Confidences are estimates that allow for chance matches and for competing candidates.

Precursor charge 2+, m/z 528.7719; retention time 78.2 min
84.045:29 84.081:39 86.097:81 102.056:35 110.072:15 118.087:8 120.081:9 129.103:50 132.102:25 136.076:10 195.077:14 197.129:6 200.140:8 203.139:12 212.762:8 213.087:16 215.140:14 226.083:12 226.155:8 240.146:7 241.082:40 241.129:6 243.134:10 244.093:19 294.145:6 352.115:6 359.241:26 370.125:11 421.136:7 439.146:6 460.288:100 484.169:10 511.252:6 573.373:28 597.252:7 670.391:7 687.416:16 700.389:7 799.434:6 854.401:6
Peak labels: 460.29 y4+; 86.10 immonium L/I; 241.08 b2+; 102.06 immonium E; 84.05 a1+; 573.37 y5+; 359.24 y3+; 132.10 y1+; 244.09 int. EN; 213.09 a2+; 687.42 y6+; 215.14 int. IT; 226.08 int. EN-H2O; 203.14 y2+; 370.13 b3+; 484.17 b4+; 597.25 b5+; 670.39 y6-NH3+; 197.13 int. IT-H2O; 854.40 b7+; 799.43 y7-NH3+; 352.12 b3-H2O+
Peptide call: [Gln->pyro-Glu]-QEENITRAL
ID confidence: 99%
Not ruled out: nothing close
Formula: C44H73N13O17; Calculated mass: 1055.5247 Da; Error: +4.3 ppm; Backbone bonds with an ion: 7 of 8; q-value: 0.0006; Source protein: DNA-directed RNA polymerases I, II, and III subunit RPABC1 (POLR2E, P19388); Taxon: Homo sapiens; Residues whose order the peaks leave open: Q1-E2

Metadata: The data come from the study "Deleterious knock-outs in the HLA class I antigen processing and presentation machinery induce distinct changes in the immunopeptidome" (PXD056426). Origin (species): Homo sapiens. Enzyme: none (no digestion step). Note that the data were acquired on Q Exactive HF with HCD fragmentation.